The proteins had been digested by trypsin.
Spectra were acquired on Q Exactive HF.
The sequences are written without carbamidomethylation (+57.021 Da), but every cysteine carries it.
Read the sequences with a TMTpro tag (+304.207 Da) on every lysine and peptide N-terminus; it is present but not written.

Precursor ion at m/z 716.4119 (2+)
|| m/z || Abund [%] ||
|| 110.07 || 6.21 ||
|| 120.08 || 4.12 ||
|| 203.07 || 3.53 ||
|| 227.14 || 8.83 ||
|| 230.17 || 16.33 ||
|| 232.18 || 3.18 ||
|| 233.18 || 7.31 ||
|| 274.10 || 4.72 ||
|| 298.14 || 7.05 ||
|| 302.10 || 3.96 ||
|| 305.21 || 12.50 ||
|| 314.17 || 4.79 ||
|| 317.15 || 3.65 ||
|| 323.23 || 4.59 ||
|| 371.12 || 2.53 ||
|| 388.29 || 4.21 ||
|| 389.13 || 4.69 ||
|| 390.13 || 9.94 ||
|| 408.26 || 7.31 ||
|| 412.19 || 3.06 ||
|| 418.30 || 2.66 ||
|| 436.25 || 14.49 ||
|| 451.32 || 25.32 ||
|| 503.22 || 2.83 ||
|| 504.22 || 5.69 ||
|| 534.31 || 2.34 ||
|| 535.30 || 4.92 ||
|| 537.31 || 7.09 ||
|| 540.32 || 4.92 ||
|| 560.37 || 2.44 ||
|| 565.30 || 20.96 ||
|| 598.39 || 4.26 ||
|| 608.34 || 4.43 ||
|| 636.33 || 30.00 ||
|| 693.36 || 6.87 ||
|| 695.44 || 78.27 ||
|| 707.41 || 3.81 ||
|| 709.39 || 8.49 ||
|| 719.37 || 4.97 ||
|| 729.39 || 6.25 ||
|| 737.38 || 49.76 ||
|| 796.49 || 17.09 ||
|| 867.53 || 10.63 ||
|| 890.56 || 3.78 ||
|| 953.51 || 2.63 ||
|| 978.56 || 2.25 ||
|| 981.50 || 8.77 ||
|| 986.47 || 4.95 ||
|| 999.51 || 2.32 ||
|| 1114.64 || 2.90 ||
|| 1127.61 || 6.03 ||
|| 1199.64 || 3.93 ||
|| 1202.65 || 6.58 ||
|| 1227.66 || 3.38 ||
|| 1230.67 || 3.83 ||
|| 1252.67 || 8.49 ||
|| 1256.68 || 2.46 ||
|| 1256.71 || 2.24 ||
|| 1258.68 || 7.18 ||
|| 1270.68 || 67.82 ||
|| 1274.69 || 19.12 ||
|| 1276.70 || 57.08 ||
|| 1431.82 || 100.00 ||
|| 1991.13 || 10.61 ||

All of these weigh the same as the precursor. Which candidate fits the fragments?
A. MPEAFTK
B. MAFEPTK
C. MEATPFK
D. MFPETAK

C fits best. Matching b and y ions: 3 for A, 3 for B, 10 for C and 3 for D.

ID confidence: very strong, 99%
Matched peaks: {"120.08": "imm(F)", "305.21": "intact tag", "408.26": "a1+", "436.25": "b1+", "451.32": "y1+", "537.31": "a2+", "565.30": "b2+", "598.39": "y2+", "608.34": "a3+", "636.33": "b3+", "695.44": "y3+", "707.41": "precursor-H2O++", "709.39": "a4+", "719.37": "b4-H2O+", "737.38": "b4+", "796.49": "y4+", "867.53": "y5+", "953.51": "a6+", "978.56": "y6-H2O+", "981.50": "b6+", "1431.82": "precursor+"}